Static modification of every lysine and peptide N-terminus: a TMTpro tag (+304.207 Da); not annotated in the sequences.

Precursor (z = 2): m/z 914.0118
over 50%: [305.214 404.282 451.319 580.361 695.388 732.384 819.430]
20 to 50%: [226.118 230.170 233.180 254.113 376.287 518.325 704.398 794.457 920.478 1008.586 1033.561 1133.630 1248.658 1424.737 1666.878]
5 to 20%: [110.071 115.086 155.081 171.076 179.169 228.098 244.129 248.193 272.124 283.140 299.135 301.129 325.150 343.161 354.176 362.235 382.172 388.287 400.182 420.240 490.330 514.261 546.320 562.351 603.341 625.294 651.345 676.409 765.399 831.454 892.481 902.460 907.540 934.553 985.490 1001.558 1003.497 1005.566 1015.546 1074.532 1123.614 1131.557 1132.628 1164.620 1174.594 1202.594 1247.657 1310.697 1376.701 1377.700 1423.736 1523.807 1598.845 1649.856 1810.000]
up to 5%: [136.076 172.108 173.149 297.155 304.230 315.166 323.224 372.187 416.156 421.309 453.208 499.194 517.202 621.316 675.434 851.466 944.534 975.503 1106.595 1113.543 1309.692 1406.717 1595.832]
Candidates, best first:
1. VNWDTLVDEK (confidence 0.99)
PTMs: only the fixed ones
Chemical formula: C70[13C]14H133N15[15N]4O25
Precursor error: +1.1 ppm
Explained intensity: 50%
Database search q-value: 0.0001
Source protein: Periplakin (Ppl, Q9R269)
Protein positions: 136-145
Neutral mass: 1826.009 Da
Residues whose order the peaks leave open: none
Ion assignments: 301.129 is internal-NW | 305.214 is intact tag | 376.287 is a1 | 404.282 is b1 | 416.156 is internal-NWD | 451.319 is y1 | 490.330 is a2 | 517.202 is internal-NWDT | 518.325 is b2 | 562.351 is y2-H2O | 580.361 is y2 | 676.409 is a3 | 695.388 is y3 | 704.398 is b3 | 794.457 is y4 | 819.430 is b4 | 892.481 is a5 | 902.460 is b5-H2O | 907.540 is y5 | 920.478 is b5 | 1005.566 is a6 | 1008.586 is y6 | 1015.546 is b6-H2O | 1033.561 is b6 | 1106.595 is y7-NH3 | 1123.614 is y7 | 1132.628 is b7 | 1247.657 is b8 | 1309.692 is y8 | 1376.701 is b9 | 1406.717 is y9-NH3 | 1423.736 is y9

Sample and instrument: The biological material was derived from Mus musculus. Recorded for this sample: strain: C57BL/6J; genotype: wild type; mixed in run: ages 6, 15, 24 and 30 months. Enzyme: trypsin. Analysis was carried out on Orbitrap Fusion Lumos.